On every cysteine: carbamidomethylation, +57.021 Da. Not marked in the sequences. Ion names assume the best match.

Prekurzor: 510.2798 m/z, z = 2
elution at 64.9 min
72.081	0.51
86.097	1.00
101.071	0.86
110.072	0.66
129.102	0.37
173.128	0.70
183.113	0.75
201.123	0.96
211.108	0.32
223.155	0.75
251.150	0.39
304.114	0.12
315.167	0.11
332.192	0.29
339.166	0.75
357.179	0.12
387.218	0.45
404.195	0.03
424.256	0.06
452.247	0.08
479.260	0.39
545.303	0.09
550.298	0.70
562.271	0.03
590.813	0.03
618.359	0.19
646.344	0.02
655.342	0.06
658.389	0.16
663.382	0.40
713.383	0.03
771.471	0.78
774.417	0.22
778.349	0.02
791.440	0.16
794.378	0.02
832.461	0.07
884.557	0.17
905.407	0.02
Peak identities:
mz,ion
332.192,y3
479.260,y4
550.298,y5
663.382,y6
791.440,y7
357.179,b3
129.102,y1-H2O
315.167,y3-NH3
774.417,y7-NH3
211.108,b2-H2O
339.166,b3-H2O
452.247,b4-H2O
201.123,a2
404.195,internal AFNA
72.081,Imm-V
86.097,Imm-L/I
101.071,Imm-Q
Assignment: EVQLAFNAK (prob. 99%)
Chemical formula: C46H74N12O14
Theoretical neutral mass: 1018.5447 Da
Precursor error: +0.3 ppm
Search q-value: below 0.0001
Protein match: Vitellogenin-5 (vit-5, P06125)

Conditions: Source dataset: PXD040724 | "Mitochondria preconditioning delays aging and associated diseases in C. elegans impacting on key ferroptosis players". The sample was obtained from Caenorhabditis elegans. The sample: material: whole worms; extract: tryptic digest of worm lysate. Digested with trypsin. Instrument | Q Exactive.